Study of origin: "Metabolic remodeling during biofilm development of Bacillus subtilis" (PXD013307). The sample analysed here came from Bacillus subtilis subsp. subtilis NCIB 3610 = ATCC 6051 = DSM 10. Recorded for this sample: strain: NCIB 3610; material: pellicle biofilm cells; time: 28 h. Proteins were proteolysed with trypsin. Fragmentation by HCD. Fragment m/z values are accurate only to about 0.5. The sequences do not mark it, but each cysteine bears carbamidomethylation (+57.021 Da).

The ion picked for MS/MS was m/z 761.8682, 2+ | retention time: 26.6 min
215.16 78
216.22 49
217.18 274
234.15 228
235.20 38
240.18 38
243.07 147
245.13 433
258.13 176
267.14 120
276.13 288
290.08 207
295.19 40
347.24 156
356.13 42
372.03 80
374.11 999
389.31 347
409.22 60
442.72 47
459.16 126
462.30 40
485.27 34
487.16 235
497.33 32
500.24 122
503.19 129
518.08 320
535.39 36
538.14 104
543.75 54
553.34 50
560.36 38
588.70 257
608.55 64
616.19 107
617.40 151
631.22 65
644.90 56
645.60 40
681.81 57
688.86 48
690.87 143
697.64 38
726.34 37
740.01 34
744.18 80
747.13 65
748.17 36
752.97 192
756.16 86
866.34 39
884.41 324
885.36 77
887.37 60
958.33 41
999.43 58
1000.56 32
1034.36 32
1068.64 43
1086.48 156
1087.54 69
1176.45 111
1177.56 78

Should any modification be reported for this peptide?
None.

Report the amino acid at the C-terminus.
Lysine, symbol K.

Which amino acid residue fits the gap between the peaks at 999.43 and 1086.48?
For a gap of 87.05, the match is serine (S), with residue mass 87.03.

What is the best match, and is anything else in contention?
AAFFSDHREDLSK [confident]

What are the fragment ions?
y(2) (234.15); y(3) (347.24); y(4) (462.30); y(6)(2+) (374.11); y(7) (884.41); y(7)(2+) (442.72); y(8) (999.43); y(8)(2+) (500.24); y(9) (1086.48); y(9)(2+) (543.75); y(10)(2+) (617.40); y(11)(2+) (690.87); y(12)(2+) (726.34); b(3) (290.08); b(10) (1176.45); b(10)(2+) (588.70); y(7)-18 (866.34); a(4) (409.22); parent-18(2+) (752.97); y(7) iso1 (885.36); y(8) iso1 (1000.56); y(9) iso1 (1087.54); b(10) iso1 (1177.56)

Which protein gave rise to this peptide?
Sigma factor SigB regulation protein RsbQ (rsbQ, O07015), residues 194 to 206.

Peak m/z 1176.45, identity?
The signal at m/z 1176.45 is annotated b(10): the first 10 residues (AAFFSDHRED), charge 1+.

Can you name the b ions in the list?
b3 and b10.